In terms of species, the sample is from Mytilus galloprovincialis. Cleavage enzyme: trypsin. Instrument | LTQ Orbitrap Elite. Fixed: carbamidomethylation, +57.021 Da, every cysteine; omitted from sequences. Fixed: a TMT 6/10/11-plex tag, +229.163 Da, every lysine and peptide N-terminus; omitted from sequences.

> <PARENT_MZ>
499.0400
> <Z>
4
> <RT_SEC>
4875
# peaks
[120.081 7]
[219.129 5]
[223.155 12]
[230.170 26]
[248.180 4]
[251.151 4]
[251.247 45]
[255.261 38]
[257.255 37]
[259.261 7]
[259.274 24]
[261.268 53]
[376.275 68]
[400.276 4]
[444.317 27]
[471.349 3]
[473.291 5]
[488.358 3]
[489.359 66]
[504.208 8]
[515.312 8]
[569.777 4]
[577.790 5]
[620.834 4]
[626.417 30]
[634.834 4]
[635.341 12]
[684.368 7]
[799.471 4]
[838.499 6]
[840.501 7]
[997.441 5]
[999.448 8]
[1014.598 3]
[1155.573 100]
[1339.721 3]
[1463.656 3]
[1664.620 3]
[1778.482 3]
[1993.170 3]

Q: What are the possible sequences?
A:
1) ERHPGSFDIVHIK (confidence 0.99)

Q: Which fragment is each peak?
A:
mz,ion
120.081,F immonium
223.155,internal-HI-CO
230.170,cleaved tag
251.151,internal-HI
376.275,y1
471.349,y2-H2O
489.359,y2
504.208,internal-PGSFD
515.312,b2
569.777,b8-NH3 2+
626.417,y3
634.834,b9 2+
635.341,b3-NH3
684.368,b10 2+
1155.573,b8

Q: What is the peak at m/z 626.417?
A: That peak, m/z 626.417, is y3: the last 3 residues (HIK), charge 1+.

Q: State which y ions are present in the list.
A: y1, y2 and y3.

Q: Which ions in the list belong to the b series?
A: b2, b8, b9 and b10.